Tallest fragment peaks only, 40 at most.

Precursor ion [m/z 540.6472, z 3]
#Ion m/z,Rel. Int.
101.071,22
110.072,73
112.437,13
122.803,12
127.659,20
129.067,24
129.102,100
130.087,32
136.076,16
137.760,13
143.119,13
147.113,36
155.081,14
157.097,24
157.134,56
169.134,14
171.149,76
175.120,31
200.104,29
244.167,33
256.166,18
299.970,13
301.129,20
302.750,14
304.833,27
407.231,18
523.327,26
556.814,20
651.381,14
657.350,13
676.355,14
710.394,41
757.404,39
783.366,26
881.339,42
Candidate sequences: {"KPTPVQIVNVHYPK": "90%"}
Mods: none; Formula: C76H122N20O19; Theoretical neutral mass: 1618.9195 Da; Mass error: +0.2 ppm; Intensity explained: 41%; Bonds covered: 6 of 13; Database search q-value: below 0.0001; From protein: Holliday junction resolvase RecU (recU, P39792); Residues the ladder does not order: K1-V5, I7-V8, N9-H11
What each peak is: y1 = 147.11; y2 = 244.17; y3 = 407.23; y6 = 757.40; b5 = 523.33; b6 = 651.38; y1-18 = 129.10; y1-17 = 130.09; imm(Q) = 101.07; imm(H) = 110.07; imm(Y) = 136.08

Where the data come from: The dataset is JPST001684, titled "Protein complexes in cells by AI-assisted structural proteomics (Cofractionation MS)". The sample originates from Bacillus subtilis subsp. subtilis str. 168. Recorded for this sample: strain: 168. Proteolytic enzyme: trypsin. Measurements were performed with Q Exactive as the instrument.